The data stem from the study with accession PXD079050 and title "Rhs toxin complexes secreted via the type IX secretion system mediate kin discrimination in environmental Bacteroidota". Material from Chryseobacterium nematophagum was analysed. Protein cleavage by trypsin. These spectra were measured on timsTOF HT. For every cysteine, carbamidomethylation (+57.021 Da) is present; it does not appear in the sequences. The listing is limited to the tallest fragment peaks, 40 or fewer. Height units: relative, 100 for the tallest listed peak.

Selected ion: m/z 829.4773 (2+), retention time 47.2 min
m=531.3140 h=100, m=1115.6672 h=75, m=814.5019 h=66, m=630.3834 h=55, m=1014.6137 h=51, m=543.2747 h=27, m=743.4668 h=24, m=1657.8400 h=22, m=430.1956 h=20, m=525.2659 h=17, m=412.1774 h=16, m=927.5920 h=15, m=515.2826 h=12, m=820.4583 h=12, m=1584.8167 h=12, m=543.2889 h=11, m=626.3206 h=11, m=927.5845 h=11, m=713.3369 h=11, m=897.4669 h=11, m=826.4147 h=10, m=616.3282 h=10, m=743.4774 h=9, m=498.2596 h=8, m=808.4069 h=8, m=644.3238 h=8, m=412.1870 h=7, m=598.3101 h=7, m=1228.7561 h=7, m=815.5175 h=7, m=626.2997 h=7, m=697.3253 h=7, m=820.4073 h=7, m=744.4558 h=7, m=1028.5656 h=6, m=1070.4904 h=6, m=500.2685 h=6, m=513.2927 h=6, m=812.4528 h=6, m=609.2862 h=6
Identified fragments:
m/z 531.3140: y5
m/z 630.3834: y6 +V
m/z 743.4668: y7 +I
m/z 814.5019: y8 +A
m/z 927.5845: y9 +I
m/z 1014.6137: y10 +S
m/z 1115.6672: y11 +T
m/z 1228.7561: y12 +L
m/z 430.1956: b4
m/z 543.2747: b5 +L
m/z 644.3238: b6 +T
m/z 1028.5656: b10
m/z 412.1870: b4-H2O
m/z 525.2659: b5-H2O
m/z 626.3206: b6-H2O
m/z 713.3369: b7-H2O
m/z 897.4669: b9-H2O
m/z 515.2826: a5
m/z 616.3282: a6
m/z 820.4583: parent-H2O^2
Peptide call: EVSNLTSIAIVPSVTK
Chance of being right: 99%
Precursor error: +6.2 ppm
Bonds covered: 8 of 15
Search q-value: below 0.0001
From protein: T9SS C-terminal target domain-containing protein (D1632_02840, A0A3M7LHX8)
Observed mass: 1656.940 Da
Stretches of unproven order: E1-N4, P12-K16